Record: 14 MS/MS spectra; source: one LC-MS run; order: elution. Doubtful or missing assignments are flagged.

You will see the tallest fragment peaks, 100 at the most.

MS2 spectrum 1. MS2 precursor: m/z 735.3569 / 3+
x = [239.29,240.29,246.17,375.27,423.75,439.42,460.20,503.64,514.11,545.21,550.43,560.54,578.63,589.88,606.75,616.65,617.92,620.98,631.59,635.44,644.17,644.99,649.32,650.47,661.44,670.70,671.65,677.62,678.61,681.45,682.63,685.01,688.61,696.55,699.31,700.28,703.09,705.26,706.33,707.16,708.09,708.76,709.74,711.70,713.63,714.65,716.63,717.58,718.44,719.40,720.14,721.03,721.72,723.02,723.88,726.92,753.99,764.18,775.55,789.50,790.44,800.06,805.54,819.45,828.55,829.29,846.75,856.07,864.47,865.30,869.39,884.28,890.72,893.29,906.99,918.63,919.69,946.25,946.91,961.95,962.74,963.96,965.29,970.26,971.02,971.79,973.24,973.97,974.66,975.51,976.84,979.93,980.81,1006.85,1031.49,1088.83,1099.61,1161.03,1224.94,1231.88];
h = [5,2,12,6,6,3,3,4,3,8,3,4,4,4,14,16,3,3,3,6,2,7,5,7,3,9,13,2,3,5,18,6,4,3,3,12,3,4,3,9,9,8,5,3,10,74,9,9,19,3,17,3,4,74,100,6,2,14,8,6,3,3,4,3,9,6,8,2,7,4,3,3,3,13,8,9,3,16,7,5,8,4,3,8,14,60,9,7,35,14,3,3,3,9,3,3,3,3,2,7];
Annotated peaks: y2 +AR at 246.17, y3 +E at 375.27, y6 +SQK at 718.44, y7 +A at 789.50, y8 +E at 918.63, y9 +L at 1031.49, y11^2 +AE at 616.65, y12^2 +H(+57.02) at 713.63, y13^2 +T at 764.18, y14^2 +E at 828.55, y15^2 +E at 893.29, y16^2 +Y at 974.66, b7 at 973.24, b16-H2O^2 at 971.02, y6-H2O or b11-NH3^2 at 700.28, y6 isotope at 719.40, y7 isotope at 790.44, y8 isotope at 919.69
What it could be:
- QKYEETH(+57.02)AELEASQKEAR - outside chance, 20%
- QKYEETHAELEASQK(+57.02)EAR - outside chance, 15%
- QKYEETHAELE(+57.02)ASQKEAR - outside chance, 10%
- QKYEETHAE(+57.02)LEASQKEAR - outside chance, 5%
The fragments leave the site open.

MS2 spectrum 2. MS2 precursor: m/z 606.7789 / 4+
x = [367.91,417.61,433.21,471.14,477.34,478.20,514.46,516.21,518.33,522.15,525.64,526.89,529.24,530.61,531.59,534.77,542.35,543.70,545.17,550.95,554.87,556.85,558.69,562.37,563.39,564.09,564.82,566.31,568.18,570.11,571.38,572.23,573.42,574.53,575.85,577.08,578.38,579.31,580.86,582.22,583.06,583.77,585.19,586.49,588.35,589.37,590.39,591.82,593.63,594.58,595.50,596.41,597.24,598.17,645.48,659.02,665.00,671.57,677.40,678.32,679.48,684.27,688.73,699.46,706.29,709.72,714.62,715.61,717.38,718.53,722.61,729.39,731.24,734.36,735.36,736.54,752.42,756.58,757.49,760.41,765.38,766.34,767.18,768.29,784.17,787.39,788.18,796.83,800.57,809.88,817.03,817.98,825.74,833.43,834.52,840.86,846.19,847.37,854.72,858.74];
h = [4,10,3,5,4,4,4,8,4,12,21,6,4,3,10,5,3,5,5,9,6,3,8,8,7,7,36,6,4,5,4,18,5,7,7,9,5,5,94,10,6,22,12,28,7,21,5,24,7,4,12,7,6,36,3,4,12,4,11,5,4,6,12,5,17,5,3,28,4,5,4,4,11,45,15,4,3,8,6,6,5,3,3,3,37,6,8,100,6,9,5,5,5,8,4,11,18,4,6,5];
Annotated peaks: y4 at 433.21, y5 +E at 562.37, y6 +D at 677.40, y7 +G at 734.36, y8 +V at 833.43, y14^2 at 756.58, b14^2 at 796.83, b15^2 +V at 846.19, b20^3 at 731.24, y6 isotope at 678.32, y7 isotope at 735.36, y8 isotope at 834.52
What it could be:
- (+57.02)-HQGVMVGM(+15.99)GQKDSYVGDEAQSK - outside chance, 20%
- HQGVM(+57.02)VGM(+15.99)GQKDSYVGDEAQSK - outside chance, 5%
- H(+57.02)QGVMVGM(+15.99)GQKDSYVGDEAQSK - outside chance, 5%
The fragments leave the site open.

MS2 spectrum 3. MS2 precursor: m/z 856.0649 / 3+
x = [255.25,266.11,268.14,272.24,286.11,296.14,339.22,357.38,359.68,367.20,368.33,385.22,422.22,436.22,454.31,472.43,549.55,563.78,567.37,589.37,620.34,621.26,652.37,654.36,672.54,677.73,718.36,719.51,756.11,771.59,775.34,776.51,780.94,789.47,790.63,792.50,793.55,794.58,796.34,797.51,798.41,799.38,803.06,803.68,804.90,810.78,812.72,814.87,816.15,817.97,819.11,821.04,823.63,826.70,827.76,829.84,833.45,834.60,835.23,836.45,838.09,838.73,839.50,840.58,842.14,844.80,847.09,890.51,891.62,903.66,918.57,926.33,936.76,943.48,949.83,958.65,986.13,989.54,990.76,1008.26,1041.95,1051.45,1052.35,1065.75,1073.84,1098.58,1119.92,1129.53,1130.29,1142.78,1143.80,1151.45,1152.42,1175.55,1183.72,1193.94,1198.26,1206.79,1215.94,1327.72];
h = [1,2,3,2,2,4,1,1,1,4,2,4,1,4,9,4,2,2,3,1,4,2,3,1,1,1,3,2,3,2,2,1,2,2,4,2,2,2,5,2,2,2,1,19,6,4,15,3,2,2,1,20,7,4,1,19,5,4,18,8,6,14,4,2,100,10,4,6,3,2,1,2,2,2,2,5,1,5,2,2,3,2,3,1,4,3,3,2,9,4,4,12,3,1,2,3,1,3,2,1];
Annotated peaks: y6 at 718.36, y7 +D at 833.45, y8 +G at 890.51, y11^2 +SYV at 620.34, y21^2 at 1151.45, b15^2 at 838.73, b15-H2O^2 at 829.84, y6 isotope at 719.51, y7 isotope at 834.60, y8 isotope at 891.62
What it could be:
- HQGVM(+15.99)VGMGQK(+43.01)DSYVGDEAQSKR - outside chance, 35%
- (+43.01)-HQGVMVGM(+15.99)GQKDSYVGDEAQSKR - outside chance, 25%
- HQGVMVGM(+15.99)GQK(+43.01)DSYVGDEAQSKR - outside chance, 25%
The fragments leave the site open.

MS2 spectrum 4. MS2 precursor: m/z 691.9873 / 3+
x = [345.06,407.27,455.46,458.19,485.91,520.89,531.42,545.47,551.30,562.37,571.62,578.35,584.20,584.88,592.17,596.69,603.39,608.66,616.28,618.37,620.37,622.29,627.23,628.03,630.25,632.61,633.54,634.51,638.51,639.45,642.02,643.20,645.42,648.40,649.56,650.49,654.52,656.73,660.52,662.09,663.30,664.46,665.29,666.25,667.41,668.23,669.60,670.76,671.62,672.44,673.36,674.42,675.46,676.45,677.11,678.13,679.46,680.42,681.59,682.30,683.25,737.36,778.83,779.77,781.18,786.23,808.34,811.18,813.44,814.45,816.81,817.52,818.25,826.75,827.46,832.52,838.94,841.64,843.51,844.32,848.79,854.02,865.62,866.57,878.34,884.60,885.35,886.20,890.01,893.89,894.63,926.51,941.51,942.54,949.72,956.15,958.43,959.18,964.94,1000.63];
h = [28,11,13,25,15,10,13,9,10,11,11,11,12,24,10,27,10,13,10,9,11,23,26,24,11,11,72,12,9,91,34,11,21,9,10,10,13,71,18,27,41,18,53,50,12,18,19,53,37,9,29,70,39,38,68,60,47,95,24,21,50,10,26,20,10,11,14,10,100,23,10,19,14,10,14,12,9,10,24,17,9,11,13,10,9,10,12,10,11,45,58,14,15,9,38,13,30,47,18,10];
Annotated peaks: y4 at 551.30, y5 +E at 680.42, y6 +K at 808.34, y9^2 +ATM(+57.02) at 584.88, y10^2 +M at 650.49, y12^2 +KE at 778.83, y13^2 +E at 843.51, y14^2 +T at 893.89, y15^2 +E at 958.43, y15^3 at 639.45, y16^3 or y5-NH3 at 663.30, y5 isotope at 681.59
What it could be:
- SAETEKEMATM(+57.02)KEEFQK - outside chance, 35%
- SAETEK(+57.02)EMATMKEEFQK - outside chance, 10%
- SAETEKE(+57.02)MATMKEEFQK - outside chance, 10%
- SAETEKEM(+57.02)ATMKEEFQK - outside chance, 10%
The fragments leave the site open.

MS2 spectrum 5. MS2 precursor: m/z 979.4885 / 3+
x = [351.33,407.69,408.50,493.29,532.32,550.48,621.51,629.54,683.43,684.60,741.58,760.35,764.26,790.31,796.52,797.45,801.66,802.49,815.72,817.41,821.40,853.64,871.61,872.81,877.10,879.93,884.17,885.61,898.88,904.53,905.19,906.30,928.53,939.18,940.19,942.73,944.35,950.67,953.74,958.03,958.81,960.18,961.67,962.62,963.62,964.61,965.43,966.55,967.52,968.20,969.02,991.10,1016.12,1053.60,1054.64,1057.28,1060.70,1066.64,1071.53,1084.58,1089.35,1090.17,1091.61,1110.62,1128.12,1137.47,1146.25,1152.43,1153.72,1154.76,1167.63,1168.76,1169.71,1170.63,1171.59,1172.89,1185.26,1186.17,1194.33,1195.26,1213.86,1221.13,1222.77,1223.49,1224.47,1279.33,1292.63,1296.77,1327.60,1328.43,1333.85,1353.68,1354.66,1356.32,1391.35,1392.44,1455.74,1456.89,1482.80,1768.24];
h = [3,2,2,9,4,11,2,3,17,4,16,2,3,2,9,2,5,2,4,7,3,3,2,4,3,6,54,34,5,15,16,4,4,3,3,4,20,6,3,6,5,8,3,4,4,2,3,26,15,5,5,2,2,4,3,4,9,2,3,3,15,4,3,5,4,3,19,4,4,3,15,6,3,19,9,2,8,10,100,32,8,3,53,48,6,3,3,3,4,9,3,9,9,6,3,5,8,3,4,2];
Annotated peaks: y7 at 683.43, y8 +L at 796.52, y9 +G at 853.64, y10 +P(+15.99) at 966.55, y11 +S at 1053.60, y12 +G at 1110.62, y13 +G at 1167.63, y14 +E at 1296.77, y15 +G at 1353.68, y16^2 +K at 741.58, y19^2 +P(+15.99)GD at 884.17, y23^2 at 1060.70, y24^2 +G at 1089.35, y26^2 +PP(+15.99) at 1194.33, y27^2 +G at 1222.77, y28^2 +I at 1279.33, y29^2 +P at 1327.60, y30^2 +G at 1356.32, y30^3 at 904.53, b6 at 493.29, b7 +G at 550.48, b9 +PP(+15.99) at 760.35, b10 +G at 817.41, b14 at 1170.63, b17 +P(+15.99)GD at 1455.74, b20^2 +KGE at 885.61, y27-H2O^2 at 1213.86, b7-H2O at 532.32, b21-H2O^2 at 905.19, y7 isotope at 684.60, y8 isotope at 797.45, y11 isotope at 1054.64, y13 isotope at 1168.76, b14 isotope at 1171.59, y15 isotope at 1354.66, b17 isotope at 1456.89
What it could be:
- GPAGPIGPP(+15.99)GPAGQP(+15.99)GDKGEGGSP(+15.99)GLP(+15.99)GIAGPR - uncertain, 60%
- GPAGPIGP(+15.99)PGPAGQP(+15.99)GDKGEGGSP(+15.99)GLP(+15.99)GIAGPR - outside chance, 10%
The fragments leave the site open.

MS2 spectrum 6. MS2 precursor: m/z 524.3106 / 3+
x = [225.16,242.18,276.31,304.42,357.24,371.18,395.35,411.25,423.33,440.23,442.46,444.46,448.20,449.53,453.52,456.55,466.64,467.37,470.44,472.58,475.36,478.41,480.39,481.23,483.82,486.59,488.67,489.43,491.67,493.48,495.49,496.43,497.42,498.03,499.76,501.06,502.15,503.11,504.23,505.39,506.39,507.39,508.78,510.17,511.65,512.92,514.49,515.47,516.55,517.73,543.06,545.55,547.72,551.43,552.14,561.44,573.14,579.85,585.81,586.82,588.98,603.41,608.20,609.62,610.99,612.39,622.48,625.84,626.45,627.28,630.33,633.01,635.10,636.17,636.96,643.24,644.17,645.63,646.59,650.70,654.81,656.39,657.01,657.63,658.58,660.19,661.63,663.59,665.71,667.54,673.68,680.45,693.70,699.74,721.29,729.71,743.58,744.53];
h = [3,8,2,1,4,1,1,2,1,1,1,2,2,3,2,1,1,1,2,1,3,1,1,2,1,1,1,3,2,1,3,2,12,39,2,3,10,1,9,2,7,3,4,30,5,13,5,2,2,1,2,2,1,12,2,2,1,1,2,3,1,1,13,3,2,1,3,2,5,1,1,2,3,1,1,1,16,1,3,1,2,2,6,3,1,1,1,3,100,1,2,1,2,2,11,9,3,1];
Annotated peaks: y4 at 475.36, y8^2 at 502.15, y10^2 +LV at 608.20, y11^2 +D at 665.71, y12^2 +Q at 729.71, b2 +LQ at 242.18, b11^2 at 663.59, b2-NH3 at 225.16, y9^2 or b5-H2O at 551.43
What it could be:
- LQDLVDK(+43.01)LQTKVK - probable, 85%

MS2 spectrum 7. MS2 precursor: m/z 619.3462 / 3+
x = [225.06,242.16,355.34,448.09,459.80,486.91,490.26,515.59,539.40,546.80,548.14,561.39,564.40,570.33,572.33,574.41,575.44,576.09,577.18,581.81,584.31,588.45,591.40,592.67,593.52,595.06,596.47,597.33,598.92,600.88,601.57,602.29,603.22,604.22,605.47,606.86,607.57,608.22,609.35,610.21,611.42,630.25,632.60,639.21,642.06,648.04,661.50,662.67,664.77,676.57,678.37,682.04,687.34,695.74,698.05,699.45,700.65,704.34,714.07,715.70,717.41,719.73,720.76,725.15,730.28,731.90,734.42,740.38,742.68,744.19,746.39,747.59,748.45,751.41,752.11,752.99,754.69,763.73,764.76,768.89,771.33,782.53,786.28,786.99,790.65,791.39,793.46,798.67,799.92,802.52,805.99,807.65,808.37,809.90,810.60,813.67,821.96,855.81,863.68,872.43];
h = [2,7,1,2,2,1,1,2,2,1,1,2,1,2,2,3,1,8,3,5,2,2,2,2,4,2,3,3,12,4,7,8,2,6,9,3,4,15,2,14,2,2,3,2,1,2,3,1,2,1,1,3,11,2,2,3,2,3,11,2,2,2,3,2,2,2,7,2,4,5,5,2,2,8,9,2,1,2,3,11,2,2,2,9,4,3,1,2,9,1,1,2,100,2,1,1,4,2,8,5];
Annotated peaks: no ion series assigned
What it could be: none found

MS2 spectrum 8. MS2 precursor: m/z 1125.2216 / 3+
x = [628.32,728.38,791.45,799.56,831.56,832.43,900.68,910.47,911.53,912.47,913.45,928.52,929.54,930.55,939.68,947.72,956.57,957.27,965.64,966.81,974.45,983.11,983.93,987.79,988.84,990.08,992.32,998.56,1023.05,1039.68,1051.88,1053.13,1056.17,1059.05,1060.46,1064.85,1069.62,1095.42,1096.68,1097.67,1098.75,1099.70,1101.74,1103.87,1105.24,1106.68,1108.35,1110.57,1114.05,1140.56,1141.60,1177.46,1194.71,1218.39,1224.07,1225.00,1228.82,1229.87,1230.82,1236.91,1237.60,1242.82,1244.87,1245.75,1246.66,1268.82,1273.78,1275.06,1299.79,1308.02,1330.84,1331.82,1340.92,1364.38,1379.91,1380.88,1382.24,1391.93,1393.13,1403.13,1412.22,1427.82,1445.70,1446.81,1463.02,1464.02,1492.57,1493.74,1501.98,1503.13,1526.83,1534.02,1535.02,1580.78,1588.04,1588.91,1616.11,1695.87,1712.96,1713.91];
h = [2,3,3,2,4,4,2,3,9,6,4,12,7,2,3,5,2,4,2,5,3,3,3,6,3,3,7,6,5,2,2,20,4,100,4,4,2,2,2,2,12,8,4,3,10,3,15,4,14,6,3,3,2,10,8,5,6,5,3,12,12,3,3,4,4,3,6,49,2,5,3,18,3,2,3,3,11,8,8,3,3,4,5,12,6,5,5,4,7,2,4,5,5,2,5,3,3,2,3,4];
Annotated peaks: y11 at 1228.82, y12 +Y at 1391.93, y14 +AA at 1534.02, y15^2 +K at 831.56, y23^2 at 1224.07, b5 at 728.38, b7 +AE at 928.52, b9 +PD at 1140.56, b13 at 1526.83, b17^2 at 956.57, y10-H2O at 1097.67, y10-NH3 at 1098.75, b7-NH3 at 911.53, b14-NH3 at 1580.78, b7-NH3 isotope at 912.47, b7 isotope at 929.54, y10-NH3 isotope at 1099.70, b9 isotope at 1141.60, y11 isotope at 1229.87, y14 isotope at 1535.02
What it could be:
- (+57.02)-QREEQAEPDGTEVADKAAYLQNLNSADLLK - outside chance, 20%
- QRE(+57.02)EQAEPDGTEVADKAAYLQNLNSADLLK - outside chance, 5%
- QREE(+57.02)QAEPDGTEVADKAAYLQNLNSADLLK - outside chance, 5%
The fragments leave the site open.

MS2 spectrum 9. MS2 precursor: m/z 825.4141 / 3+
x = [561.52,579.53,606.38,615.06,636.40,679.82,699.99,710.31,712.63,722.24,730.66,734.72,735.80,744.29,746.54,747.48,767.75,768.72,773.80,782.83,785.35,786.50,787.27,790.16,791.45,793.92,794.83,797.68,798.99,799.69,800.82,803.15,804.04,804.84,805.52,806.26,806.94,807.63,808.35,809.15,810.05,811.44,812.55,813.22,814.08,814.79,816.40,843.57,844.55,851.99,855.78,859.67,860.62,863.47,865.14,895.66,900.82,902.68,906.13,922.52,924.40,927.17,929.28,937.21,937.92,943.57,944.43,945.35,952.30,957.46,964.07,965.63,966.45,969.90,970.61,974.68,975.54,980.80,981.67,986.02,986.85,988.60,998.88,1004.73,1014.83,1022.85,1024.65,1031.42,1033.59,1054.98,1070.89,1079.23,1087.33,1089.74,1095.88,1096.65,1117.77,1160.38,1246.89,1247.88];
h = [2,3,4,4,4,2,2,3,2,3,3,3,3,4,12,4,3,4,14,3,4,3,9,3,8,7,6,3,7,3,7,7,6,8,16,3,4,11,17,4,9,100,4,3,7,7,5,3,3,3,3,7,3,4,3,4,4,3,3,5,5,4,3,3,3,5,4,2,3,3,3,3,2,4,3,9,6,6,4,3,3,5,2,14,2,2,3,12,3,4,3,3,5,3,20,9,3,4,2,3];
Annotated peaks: y7 at 746.54, y9 +EI at 988.60, y17^2 at 974.68, y18^2 +L at 1031.42, y19^2 +E at 1095.88, y20^3 +K at 773.80, b13^2 at 808.35, y7 isotope at 747.48
What it could be:
- (+43.01)-IKELTERAEDEEEINAELTAK - favoured, 65%
- IK(+43.01)ELTERAEDEEEINAELTAK - outside chance, 25%
The fragments leave the site open.

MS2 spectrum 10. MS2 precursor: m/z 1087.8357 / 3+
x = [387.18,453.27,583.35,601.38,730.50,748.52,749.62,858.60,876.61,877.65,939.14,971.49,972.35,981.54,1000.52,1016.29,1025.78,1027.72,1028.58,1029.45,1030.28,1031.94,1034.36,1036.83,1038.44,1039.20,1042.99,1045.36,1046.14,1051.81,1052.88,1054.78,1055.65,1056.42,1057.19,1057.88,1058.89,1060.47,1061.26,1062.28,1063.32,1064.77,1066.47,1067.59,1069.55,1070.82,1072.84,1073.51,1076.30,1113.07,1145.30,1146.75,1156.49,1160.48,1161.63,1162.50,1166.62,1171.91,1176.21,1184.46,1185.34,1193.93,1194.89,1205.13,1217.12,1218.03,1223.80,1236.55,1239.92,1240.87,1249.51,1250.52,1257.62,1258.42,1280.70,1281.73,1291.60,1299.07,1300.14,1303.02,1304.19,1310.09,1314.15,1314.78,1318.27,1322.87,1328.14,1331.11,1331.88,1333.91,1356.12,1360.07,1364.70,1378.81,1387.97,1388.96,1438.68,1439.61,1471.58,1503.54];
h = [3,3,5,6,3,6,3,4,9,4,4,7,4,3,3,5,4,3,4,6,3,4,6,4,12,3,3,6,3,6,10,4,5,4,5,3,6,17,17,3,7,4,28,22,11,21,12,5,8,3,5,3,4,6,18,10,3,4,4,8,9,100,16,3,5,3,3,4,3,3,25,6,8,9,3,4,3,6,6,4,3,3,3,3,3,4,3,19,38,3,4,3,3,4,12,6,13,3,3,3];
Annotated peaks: y10 at 1280.70, y17^2 at 971.49, y21^2 at 1193.93, y22^2 +Q at 1257.62, y23^2 +F at 1331.11, y24^2 +L at 1387.97, y25^2 +T at 1438.68, b3 +C(+57.02)PE at 387.18, b5 +TL at 601.38, b7 +FQ at 876.61, b9 +PS at 1060.47, y9-NH3 at 1069.55, b7 isotope at 877.65
What it could be:
- C(+57.02)PETLFQPSFIGM(+15.99)ESAGIH(+57.02)ETTYNSIMK - outside chance, 15%
- C(+57.02)PETLFQPSFIGM(+15.99)ESAGIHE(+57.02)TTYNSIMK - outside chance, 5%
- C(+57.02)PETLFQPSFIGM(+15.99)E(+57.02)SAGIHETTYNSIMK - outside chance, 5%
- C(+57.02)PETLFQPSFIGM(+15.99)ESAGIHETTYNSIM(+57.02)K - outside chance, 5%
The fragments leave the site open.

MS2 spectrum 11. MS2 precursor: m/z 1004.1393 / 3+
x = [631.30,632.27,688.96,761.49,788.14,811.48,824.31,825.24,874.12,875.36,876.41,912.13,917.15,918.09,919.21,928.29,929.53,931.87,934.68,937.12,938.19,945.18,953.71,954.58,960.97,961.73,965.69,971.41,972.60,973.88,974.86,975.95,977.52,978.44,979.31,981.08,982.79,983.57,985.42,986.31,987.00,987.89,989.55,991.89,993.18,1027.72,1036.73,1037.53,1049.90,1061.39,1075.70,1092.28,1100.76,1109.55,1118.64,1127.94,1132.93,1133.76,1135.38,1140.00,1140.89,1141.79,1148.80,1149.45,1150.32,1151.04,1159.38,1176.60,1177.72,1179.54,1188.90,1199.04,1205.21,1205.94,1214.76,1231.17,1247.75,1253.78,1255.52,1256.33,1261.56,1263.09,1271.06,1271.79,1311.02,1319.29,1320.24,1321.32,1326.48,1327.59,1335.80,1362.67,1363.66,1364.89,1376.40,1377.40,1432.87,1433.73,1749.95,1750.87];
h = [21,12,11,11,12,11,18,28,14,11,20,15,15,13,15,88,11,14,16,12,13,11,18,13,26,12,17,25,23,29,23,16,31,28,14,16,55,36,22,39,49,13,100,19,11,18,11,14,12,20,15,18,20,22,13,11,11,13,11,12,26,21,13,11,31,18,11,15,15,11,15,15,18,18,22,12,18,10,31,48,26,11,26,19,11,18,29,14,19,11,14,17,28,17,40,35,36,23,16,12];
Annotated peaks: y8 at 1061.39, y10 +AE at 1261.56, y14^2 at 824.31, y17^2 +E(+21.98)AD at 993.18, y18^2 +S at 1036.73, y19^2 +Q at 1100.76, y20^2 +V at 1150.32, b7 at 811.48, b12 at 1363.66, b22^2 at 1255.52, b25^2 +QLI at 1432.87, b24^2 or y11 at 1376.40
What it could be:
- NDLQLQVQSEADSLADAEERC(+57.02)DQLIK plus a sodium ion in place of a proton (+21.982 Da), site not determined - probable, 90%

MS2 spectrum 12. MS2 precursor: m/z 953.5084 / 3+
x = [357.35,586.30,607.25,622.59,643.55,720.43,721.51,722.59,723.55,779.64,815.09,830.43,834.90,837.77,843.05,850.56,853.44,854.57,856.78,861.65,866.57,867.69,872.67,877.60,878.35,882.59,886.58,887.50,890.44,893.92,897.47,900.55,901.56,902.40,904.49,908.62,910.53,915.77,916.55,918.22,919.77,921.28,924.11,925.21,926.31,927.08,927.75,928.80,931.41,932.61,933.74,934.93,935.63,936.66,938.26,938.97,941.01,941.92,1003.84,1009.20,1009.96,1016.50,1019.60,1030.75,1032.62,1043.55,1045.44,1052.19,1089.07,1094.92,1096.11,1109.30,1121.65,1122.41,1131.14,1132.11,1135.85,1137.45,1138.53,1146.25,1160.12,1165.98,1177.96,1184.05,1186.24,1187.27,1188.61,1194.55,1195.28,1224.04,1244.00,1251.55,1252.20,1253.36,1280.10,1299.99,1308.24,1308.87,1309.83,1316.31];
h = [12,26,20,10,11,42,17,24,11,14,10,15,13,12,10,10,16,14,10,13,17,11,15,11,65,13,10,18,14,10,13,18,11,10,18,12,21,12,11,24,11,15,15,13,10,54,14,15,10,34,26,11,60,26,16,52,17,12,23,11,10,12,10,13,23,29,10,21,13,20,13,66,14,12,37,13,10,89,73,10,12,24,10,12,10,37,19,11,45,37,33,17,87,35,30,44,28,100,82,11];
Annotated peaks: no ion series assigned
What it could be: unidentified

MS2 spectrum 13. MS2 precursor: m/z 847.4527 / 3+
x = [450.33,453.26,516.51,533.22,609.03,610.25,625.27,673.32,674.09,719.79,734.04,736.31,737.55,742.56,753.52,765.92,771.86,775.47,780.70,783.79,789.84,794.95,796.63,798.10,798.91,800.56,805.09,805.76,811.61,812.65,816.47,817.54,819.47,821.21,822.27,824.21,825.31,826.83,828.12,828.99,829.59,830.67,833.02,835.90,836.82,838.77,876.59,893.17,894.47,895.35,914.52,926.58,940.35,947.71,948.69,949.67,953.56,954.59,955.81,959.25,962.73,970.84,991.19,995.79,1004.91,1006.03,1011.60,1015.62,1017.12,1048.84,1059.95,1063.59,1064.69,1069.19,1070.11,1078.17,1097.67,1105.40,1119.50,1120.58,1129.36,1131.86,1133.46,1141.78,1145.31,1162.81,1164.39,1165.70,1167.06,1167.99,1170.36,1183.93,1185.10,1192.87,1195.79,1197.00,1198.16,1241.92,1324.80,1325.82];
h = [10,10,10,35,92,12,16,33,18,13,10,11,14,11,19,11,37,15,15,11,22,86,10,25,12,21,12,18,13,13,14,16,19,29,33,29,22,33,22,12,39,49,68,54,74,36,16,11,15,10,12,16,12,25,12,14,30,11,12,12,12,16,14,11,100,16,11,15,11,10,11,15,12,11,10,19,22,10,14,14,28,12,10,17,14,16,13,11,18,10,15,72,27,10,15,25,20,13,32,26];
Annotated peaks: y4 at 533.22, y6 +LE at 775.47, y7 +T at 876.59, y8 +A at 947.71, y10^2 +LR at 609.03, y11^2 +E at 673.32, y15^2 at 894.47, y20^2 at 1164.39, b5 at 625.27, b6 +Q at 753.52, b8 +AE at 953.56, b10 +IE at 1195.79, b11 +E at 1324.80, b14^2 +LRA at 833.02, b16^2 +TL at 940.35, b17^2 +E at 1004.91, b20^2 +QTE at 1183.93, y8 isotope at 948.69, b8 isotope at 954.59, b11 isotope at 1325.82
What it could be:
- (+57.02)-RANLLQAEIEELRATLEQTER - uncertain, 55%

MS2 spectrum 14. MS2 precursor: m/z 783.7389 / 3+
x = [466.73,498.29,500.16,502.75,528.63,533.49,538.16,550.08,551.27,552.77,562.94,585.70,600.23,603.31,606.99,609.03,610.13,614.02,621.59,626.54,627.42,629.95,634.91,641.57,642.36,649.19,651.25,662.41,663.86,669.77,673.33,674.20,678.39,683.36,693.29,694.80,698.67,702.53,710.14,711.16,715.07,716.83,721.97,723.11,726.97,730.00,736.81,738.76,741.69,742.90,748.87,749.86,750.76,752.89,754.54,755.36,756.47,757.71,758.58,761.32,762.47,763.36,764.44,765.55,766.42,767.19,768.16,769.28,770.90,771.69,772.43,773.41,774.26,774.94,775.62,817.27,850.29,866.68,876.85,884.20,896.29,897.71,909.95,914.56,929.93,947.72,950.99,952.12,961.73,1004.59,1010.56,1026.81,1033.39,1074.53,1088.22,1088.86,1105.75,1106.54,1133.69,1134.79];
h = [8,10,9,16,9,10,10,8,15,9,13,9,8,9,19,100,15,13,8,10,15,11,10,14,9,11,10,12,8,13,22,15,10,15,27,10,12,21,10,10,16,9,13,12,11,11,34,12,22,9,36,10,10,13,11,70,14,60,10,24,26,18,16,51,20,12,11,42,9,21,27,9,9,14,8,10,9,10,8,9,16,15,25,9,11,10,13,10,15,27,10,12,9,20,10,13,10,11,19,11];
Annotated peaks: y5 at 662.41, y10^2 at 609.03, y11^2 +E at 673.33, y12^2 +E(+21.98) at 748.87, b9 at 1004.59, b10 +E at 1133.69, b19^2 at 1088.22, b10 isotope at 1134.79
What it could be:
- ANLLQAEIEELRATLEQTER with a sodium ion in place of a proton (+21.982 Da); the site is not settled - probable, 90%

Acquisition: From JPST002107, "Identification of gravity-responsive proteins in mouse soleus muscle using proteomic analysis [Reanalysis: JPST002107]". The sample under study is from Mus musculus. Sample conditions: strain: C57BL/6J; material: soleus muscle; treatment: hindlimb unloading. Enzyme: trypsin. Data acquired on LTQ Orbitrap Elite. The fragment scans are low resolution (about ±0.5 m/z).